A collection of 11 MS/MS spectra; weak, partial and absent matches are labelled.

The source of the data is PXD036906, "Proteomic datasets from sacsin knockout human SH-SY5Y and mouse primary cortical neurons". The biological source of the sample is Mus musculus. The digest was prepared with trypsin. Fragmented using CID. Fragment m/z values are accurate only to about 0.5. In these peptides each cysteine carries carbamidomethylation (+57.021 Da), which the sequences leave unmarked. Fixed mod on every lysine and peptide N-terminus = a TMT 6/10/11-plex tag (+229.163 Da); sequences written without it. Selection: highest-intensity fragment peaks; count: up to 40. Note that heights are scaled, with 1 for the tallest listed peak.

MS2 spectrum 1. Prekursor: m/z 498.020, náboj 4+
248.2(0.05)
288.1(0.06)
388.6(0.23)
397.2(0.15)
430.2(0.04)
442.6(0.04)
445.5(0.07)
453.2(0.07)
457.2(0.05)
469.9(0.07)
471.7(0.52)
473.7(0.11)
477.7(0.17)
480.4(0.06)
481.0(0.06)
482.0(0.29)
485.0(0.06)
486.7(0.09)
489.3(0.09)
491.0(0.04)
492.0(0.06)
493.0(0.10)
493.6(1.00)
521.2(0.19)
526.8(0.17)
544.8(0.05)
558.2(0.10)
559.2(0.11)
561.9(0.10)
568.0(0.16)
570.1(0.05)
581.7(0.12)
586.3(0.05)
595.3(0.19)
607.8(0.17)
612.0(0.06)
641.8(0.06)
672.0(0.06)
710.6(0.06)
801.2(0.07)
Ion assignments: none
Peptide: unidentified
Neutral mass: 1988.051 Da

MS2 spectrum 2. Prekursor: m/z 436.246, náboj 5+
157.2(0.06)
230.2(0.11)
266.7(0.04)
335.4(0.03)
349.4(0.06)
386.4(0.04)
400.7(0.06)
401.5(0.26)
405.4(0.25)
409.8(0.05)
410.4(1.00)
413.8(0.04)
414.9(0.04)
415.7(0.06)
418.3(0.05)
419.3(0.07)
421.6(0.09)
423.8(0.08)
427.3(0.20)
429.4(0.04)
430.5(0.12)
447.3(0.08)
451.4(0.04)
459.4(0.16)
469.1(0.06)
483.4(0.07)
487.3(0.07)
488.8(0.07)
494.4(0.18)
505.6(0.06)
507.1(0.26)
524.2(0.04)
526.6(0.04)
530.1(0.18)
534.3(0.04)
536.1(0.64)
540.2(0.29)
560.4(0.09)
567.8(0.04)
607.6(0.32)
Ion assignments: none
Peptide: unknown
Neutral mass: 2176.194 Da

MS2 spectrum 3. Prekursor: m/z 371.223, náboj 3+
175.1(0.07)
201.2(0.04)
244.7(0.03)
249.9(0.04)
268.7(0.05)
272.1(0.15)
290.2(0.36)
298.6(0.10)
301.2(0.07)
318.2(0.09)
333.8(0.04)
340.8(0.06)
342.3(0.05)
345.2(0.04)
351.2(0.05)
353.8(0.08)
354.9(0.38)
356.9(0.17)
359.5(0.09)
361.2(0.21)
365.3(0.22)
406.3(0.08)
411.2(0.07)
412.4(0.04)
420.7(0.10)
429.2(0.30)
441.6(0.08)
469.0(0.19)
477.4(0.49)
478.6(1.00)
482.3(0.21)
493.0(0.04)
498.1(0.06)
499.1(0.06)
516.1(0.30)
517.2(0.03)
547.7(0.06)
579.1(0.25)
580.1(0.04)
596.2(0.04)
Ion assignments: 175.1 = y1, 272.1 = y2, 342.3 = y6^2, 406.3 = y7^2, 301.2 = b1, 429.2 = b2, 516.1 = b3, 420.7 = b6^2, 469.0 = b7^2, 482.3 = y4-17, 365.3 = parent-18^3, 517.2 = b3 iso1
Peptide: AQSPARPR [probable, 85%]
Protein: Microtubule cross-linking factor 3 (Mtcl3, Q6NZL0) | Position in protein: 39-46 | Neutral mass: 1110.647 Da

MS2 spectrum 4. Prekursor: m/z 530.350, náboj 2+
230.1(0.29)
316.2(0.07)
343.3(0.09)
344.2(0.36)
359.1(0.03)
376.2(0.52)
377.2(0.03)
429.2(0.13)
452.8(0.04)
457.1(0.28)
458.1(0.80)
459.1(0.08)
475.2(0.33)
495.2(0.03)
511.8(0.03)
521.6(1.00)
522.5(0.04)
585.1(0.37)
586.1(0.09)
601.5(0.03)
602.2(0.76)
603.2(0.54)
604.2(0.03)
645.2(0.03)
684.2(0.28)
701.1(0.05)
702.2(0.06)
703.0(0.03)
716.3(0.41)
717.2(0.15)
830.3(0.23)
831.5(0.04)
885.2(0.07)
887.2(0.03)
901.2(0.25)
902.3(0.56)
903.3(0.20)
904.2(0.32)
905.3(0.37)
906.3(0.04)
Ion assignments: none
Peptide: not identified
Neutral mass: 1058.685 Da

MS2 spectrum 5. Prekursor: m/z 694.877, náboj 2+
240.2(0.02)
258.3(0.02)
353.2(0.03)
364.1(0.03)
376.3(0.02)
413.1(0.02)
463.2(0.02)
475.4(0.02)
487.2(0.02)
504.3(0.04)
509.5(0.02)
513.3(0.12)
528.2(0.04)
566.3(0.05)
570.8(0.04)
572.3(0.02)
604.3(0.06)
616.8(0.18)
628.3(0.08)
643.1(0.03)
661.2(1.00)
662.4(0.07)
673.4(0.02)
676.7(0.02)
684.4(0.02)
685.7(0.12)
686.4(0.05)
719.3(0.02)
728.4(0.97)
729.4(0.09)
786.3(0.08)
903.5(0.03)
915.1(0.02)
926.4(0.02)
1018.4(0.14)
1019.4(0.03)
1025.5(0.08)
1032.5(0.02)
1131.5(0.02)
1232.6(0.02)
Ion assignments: none
Peptide: unidentified
Neutral mass: 1387.739 Da

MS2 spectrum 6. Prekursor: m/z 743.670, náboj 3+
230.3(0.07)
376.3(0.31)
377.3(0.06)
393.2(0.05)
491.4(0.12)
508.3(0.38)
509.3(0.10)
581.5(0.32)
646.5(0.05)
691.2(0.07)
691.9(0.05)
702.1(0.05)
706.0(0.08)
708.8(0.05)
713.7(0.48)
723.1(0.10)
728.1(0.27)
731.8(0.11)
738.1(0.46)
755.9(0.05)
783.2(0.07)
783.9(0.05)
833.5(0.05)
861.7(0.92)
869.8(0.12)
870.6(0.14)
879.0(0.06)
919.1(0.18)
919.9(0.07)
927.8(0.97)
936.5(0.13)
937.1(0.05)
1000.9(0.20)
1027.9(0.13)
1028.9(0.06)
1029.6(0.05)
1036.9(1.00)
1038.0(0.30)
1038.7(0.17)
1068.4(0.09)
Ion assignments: none
Peptide: unassigned
Neutral mass: 2227.988 Da

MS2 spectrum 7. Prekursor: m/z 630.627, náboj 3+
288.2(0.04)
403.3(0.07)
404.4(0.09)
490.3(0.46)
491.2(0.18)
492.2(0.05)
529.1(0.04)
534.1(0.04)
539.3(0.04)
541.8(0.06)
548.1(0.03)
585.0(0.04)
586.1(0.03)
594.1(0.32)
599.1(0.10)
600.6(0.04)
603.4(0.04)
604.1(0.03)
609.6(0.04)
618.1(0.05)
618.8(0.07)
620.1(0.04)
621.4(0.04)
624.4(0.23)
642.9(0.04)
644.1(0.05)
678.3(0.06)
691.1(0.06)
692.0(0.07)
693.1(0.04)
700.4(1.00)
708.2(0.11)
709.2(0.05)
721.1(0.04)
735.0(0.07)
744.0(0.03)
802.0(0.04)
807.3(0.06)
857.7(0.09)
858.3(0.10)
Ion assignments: none
Peptide: none found
Neutral mass: 1888.859 Da

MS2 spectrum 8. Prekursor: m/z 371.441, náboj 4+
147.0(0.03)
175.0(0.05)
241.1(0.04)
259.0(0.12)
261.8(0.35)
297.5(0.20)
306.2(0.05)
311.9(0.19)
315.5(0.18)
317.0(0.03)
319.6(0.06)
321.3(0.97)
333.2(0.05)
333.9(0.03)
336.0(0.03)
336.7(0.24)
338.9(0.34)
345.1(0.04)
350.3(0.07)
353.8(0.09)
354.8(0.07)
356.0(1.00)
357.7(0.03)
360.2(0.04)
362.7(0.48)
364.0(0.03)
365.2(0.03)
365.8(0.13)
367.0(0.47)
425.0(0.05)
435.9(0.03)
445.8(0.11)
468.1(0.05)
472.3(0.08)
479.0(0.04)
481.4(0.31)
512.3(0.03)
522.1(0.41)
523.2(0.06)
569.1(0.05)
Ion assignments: 175.0 = y1, 522.1 = y4, 261.8 = y4^2, 445.8 = b6^2, 321.3 = b7^3, 297.5 = y5^2 or b6^3, 353.8 = b8^3 or y6^2, 481.4 = b7^2 or b2, 367.0 = parent-18^4, 523.2 = y4 iso1
Peptide: NHSAHNAPSYR [likely, 70%]
Neutral mass: 1481.735 Da

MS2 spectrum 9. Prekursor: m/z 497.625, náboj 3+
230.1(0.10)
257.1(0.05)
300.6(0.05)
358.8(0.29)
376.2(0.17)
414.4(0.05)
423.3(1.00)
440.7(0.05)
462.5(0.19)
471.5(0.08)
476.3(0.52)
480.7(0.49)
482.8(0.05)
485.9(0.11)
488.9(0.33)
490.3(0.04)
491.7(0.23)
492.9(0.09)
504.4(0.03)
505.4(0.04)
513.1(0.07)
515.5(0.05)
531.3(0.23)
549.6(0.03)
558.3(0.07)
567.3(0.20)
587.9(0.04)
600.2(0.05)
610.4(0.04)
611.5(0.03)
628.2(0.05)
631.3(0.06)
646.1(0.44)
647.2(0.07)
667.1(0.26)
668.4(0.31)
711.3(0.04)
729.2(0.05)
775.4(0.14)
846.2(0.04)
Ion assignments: 376.2 = y1, 358.8 = y4^2, 423.3 = y5^2, 587.9 = y8^2, 531.3 = b3, 646.1 = b4, 775.4 = b5, 846.2 = b6, 558.3 = b8^2, 480.7 = y6^2 or b7^2, 491.7 = parent-18^3, 647.2 = b4 iso1
Peptide: SVDDEALRK [probable, 90%]
Protein: Myotubularin-related protein 9 (Mtmr9, Q9Z2D0) | Position in protein: 167-175 | Neutral mass: 1489.853 Da

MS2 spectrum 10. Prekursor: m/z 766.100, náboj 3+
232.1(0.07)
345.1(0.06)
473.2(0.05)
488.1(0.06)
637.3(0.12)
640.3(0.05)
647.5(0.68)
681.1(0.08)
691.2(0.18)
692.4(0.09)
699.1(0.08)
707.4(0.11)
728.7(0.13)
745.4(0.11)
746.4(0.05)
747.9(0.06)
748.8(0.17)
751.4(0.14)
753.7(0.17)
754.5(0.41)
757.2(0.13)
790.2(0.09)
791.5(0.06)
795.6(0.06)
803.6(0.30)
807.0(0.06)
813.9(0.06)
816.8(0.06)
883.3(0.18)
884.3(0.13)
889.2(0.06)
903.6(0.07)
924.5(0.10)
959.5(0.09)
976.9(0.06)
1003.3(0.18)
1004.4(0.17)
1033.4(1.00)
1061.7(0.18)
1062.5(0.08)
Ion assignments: none
Peptide: no peptide assigned
Neutral mass: 2295.278 Da

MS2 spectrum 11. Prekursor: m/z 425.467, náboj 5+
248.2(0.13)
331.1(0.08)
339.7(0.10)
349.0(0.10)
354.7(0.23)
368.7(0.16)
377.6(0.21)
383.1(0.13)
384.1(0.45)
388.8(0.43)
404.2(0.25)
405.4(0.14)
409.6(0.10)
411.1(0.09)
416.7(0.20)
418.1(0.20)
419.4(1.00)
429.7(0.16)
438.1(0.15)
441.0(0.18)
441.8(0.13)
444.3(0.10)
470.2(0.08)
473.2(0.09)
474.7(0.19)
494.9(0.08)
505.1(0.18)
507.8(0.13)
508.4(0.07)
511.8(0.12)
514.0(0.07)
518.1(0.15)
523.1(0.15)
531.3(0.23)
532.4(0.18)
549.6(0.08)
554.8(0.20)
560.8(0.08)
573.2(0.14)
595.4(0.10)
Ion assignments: none
Peptide: unidentified
Neutral mass: 2122.299 Da